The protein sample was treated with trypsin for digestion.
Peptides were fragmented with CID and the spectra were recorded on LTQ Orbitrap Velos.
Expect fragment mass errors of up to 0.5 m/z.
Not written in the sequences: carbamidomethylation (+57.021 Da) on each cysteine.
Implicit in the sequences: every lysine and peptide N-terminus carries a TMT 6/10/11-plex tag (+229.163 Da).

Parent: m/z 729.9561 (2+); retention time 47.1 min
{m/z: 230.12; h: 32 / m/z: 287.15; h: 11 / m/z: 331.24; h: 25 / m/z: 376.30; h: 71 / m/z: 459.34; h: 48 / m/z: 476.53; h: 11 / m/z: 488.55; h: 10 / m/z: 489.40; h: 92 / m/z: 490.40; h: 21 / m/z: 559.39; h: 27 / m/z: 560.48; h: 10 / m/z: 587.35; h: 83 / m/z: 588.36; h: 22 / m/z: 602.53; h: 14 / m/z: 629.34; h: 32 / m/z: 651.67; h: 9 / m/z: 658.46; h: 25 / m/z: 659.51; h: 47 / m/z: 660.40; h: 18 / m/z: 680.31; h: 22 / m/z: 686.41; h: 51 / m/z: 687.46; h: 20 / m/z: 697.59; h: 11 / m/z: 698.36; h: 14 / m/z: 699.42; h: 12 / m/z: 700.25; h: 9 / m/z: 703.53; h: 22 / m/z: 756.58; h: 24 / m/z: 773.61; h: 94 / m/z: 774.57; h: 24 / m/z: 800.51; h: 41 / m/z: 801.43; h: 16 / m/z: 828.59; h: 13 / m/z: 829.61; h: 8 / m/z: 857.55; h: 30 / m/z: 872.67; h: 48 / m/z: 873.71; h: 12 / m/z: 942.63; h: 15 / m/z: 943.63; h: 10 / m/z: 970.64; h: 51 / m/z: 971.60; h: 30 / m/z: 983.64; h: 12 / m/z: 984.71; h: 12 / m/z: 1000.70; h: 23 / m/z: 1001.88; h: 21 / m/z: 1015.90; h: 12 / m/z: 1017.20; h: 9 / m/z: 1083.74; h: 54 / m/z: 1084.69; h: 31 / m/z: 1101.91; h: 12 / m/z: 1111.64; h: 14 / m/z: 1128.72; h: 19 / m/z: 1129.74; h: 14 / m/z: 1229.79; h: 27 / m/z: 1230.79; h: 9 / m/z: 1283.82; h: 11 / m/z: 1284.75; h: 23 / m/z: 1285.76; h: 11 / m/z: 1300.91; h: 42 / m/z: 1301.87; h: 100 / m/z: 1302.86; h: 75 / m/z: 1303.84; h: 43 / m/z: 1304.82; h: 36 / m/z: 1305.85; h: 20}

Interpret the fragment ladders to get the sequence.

Given a precursor m/z of 729.9561 and a charge of 2+, the neutral mass equals 1457.898 Da.

The y series is read from the C-terminus and starts from water plus a proton (19.018):
y1 376.30: +357.28 = K(+229.16)
y2 489.40: +113.10 = L/I
y3 602.53: +113.13 = L/I
y4 659.51: +56.98 = G
y5 773.61: +114.10 = N
y6 872.67: +99.06 = V
y7 1000.70: +128.03 = Q
y8 1128.72: +128.02 = Q
Going from the last y ion to the whole peptide (MH+): 330.18 = T with the terminal +229.16

b series, read from the N-terminus, starting from a proton (1.007):
b1 331.24: +330.23 = T with the terminal +229.16
b2 459.34: +128.10 = Q
b3 587.35: +128.01 = Q
b4 686.41: +99.06 = V
b5 800.51: +114.10 = N
b6 857.55: +57.04 = G
b7 970.64: +113.09 = L/I
b8 1083.74: +113.10 = L/I
From the final b ion to the whole peptide (MH+ minus water): 357.15 = K(+229.16)

For the matched peptide, TQQVNGILK, the calculated mass is 1457.897 Da. These steps cannot tell L from I.

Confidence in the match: very high, 99%
Ion assignments: 773.61 = y5; 489.40 = y2; 587.35 = b3; 376.30 = y1; 1083.74 = b8; 686.41 = b4; 970.64 = b7; 872.67 = y6; 459.34 = b2; 659.51 = y4; 800.51 = b5; 1084.69 = b8 isotope; 971.60 = b7 isotope; 857.55 = b6; 559.39 = a3; 658.46 = a4; 331.24 = b1; 756.58 = y5-NH3; 774.57 = y5 isotope; 1000.70 = y7; 588.36 = b3 isotope; 490.40 = y2 isotope; 687.46 = b4 isotope; 1128.72 = y8; 660.40 = y4 isotope; 801.43 = b5 isotope; 942.63 = a7; 602.53 = y3; 1129.74 = y8 isotope; 873.71 = y6 isotope; 983.64 = y7-NH3